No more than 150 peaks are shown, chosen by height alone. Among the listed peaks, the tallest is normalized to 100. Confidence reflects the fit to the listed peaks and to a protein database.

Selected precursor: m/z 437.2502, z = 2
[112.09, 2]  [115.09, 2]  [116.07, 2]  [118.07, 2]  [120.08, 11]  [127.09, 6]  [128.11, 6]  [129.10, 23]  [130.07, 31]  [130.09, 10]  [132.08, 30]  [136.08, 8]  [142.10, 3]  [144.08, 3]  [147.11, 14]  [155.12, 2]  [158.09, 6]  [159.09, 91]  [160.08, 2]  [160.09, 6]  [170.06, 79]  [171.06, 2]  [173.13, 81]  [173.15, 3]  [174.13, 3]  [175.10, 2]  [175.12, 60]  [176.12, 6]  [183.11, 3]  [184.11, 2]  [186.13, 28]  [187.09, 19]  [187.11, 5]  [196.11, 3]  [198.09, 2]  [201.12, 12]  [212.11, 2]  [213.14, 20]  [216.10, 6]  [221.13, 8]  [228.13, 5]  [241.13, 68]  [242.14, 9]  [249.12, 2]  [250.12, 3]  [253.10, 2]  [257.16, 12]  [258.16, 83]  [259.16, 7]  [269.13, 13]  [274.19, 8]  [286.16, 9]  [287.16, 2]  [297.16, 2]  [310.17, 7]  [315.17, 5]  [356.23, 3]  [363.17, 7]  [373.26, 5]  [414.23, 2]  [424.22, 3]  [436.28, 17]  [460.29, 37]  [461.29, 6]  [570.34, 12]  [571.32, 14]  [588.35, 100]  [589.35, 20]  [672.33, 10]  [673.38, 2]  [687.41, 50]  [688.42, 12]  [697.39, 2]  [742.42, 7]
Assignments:
- 112.09: imm. R-NH3
- 158.09: y(1)-NH3
- 159.09: imm. W
- 160.09: imm. W 13C
- 175.12: y(1)
- 176.12: y(1) 13C
- 187.11: SV internal
- 198.09: QS-H2O internal
- 216.10: QS internal
- 228.13: VQ internal
- 257.16: y(2)-NH3
- 258.16: a(2)
- 259.16: a(2) 13C
- 274.19: y(2)
- 286.16: b(2)
- 287.16: b(2) 13C
- 297.16: VQS-H2O internal
- 315.17: VQS internal
- 356.23: y(3)-NH3
- 373.26: y(3)
- 414.23: VQSV internal
- 460.29: y(4)
- 461.29: y(4) 13C
- 570.34: y(5)-H2O
- 571.32: y(5)-NH3
- 588.35: y(5)
- 589.35: y(5) 13C
- 687.41: y(6)
- 688.42: y(6) 13C
Suggested sequence: WVQSVVR
Conf.: 99%
Mass error: -1.1 ppm
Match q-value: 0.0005
Neutral mass: 872.486 Da
Residues the ladder does not order: none

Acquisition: The protease here was trypsin. What were the spectra measured on? Q Exactive.